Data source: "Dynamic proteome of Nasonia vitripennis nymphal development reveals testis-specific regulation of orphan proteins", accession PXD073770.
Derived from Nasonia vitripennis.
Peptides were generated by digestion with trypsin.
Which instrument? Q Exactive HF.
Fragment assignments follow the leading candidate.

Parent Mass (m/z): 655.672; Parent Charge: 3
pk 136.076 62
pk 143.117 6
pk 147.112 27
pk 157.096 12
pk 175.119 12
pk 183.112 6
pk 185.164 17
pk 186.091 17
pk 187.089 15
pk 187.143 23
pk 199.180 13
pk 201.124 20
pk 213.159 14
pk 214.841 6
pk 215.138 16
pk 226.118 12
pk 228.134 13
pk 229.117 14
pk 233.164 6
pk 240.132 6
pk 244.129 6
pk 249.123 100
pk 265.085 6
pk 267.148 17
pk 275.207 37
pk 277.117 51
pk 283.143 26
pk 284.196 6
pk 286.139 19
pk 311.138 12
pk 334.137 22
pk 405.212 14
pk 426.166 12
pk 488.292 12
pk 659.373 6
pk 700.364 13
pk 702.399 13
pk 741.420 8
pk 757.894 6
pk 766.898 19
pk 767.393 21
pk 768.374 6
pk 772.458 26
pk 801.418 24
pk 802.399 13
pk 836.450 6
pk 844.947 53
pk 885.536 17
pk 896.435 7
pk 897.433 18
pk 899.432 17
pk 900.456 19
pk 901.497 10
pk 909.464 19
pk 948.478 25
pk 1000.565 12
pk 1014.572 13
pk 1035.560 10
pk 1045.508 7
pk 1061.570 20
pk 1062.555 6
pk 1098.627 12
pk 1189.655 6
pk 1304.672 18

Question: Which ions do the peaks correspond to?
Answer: y1+ +K (147.112) | y2+ +K (275.207) | y5+ +YFD (700.364) | y6+ +T (801.418) | y7+ +F (948.478) | y8+ +L (1061.570) | y9+ +K (1189.655) | y10+ +D (1304.672) | y12++ +EV (766.898) | y14++ +GV (844.947) | y15++ +E (909.464) | b2+ +FE (277.117) | b3+ +G (334.137) | y12-H2O++ (757.894) | y15-H2O++ (900.456) | a2+ (249.123) | internal-GV (157.096) | internal-VE-CO (201.124) | internal-VE (229.117) | internal-DK (244.129) | internal-YF-CO (283.143) | internal-EGV (286.139) | internal-YF (311.138) | internal-YFD (426.166) | imm. Y (136.076) | y12++ 13C (767.393)

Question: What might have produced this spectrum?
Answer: FEGVEVDKLFTYFDKK
Estimated confidence: very high